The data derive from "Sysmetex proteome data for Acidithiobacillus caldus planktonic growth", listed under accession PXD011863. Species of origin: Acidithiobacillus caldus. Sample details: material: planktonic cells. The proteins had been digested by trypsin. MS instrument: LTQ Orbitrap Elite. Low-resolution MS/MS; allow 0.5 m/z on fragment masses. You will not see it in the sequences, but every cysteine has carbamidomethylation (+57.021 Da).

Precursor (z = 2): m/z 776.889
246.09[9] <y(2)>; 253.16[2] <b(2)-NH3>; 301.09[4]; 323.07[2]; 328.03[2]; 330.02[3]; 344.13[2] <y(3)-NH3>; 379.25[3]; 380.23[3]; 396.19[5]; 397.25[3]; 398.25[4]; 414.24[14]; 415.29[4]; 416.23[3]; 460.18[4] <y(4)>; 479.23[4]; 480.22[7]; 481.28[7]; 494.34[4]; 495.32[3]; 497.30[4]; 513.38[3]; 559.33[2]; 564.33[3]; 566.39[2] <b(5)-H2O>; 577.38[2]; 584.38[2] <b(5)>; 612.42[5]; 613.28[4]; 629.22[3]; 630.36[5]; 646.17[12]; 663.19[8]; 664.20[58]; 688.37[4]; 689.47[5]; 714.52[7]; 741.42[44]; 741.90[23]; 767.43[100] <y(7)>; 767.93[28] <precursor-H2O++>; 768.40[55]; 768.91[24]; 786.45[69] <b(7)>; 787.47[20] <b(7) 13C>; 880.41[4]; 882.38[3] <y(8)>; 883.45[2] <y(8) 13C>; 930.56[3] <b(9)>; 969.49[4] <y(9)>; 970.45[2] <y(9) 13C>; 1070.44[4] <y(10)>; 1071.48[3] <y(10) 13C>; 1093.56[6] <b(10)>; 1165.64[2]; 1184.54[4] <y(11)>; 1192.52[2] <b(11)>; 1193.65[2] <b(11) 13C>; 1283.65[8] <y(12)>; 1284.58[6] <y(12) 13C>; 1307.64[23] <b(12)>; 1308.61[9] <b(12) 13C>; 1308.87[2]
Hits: {"IRVNTSDGSYVDRA": "confident"}
PTMs: none; Chemical formula: C64H105N21O24; Calculated monoisotopic mass: 1551.7641 Da; Explained intensity: 47%; Cleavages seen: 10 of 13; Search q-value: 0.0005